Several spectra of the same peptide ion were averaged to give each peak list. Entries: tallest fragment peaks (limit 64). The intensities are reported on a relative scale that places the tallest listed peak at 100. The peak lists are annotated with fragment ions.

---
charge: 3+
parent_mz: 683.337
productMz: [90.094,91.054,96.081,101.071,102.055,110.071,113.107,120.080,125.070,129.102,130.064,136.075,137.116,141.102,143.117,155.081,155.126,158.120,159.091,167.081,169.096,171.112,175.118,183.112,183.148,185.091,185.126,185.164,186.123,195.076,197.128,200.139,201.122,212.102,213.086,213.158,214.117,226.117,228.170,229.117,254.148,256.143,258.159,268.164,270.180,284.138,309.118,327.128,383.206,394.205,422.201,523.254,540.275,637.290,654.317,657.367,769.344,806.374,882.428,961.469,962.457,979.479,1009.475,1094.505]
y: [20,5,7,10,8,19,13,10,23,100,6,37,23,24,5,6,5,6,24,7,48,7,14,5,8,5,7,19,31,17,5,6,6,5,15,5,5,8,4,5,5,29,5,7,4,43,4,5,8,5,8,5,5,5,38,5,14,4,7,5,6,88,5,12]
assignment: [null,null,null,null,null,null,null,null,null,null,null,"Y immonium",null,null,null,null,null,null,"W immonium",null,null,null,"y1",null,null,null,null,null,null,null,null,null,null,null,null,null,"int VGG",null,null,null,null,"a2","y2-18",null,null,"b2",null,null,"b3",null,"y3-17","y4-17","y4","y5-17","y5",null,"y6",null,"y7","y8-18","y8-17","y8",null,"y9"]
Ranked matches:
* PWVGGYTGK[+8.0142]DPLDNTYTR: 0.99
Bond coverage: 9 of 17

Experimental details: Origin (species): Escherichia coli. Fragmentation: HCD.